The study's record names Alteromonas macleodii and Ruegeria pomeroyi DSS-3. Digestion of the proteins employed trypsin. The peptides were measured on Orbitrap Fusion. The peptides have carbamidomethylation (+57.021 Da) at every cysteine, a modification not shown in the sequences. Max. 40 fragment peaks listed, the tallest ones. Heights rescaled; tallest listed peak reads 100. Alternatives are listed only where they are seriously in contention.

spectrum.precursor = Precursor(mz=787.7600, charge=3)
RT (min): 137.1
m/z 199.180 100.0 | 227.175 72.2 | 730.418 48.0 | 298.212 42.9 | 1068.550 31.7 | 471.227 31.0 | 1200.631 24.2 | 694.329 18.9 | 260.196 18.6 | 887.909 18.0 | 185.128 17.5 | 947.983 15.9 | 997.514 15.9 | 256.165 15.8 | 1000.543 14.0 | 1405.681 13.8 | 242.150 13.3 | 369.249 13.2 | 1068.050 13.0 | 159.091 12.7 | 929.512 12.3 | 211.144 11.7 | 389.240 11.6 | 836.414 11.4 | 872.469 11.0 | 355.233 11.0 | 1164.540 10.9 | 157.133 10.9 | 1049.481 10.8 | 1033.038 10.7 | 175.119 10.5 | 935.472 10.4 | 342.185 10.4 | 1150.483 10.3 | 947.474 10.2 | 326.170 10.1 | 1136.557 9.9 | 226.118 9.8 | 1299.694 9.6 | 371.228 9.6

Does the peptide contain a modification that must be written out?
No, none.

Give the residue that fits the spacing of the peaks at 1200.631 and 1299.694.
The difference is 99.063, which corresponds to valine (V), residue mass 99.068.

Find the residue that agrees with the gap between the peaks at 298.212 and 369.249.
A residue mass of 71.037, that of alanine (A), matches the observed gap of 71.037.

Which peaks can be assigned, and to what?
260.196  y_2 +IK
389.240  y_3 +E
730.418  y_6 +PML
929.512  y_8 +AQ
1000.543  y_9 +A
1200.631  y_11 +AE
1299.694  y_12 +V
947.474  y_17 2+
1068.050  y_20 2+ +AAV
227.175  b_2 +LL
298.212  b_3 +A
369.249  b_4 +A
371.228  y_3-H2O
199.180  a_2
157.133  internal LA-CO
185.128  internal LA
226.118  internal QP
242.150  internal AAV
256.165  internal LAA
342.185  internal PML
355.233  internal LAAV
471.227  internal PMLE
159.091  Imm-W
947.983  y_17 2+ iso1
1068.550  y_20 2+ iso1

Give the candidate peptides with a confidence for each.
LLAAVGVWDHVAEAAQPMLEIK (prob. 0.99)

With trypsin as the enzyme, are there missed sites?
No site was missed.

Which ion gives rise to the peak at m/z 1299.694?
At m/z 1299.694 the ion is y_12, which denotes the last 12 residues (VAEAAQPMLEIK), charge 1+.

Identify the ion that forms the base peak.
m/z 199.180: a_2, the first 2 residues (LL), charge 1+, minus CO.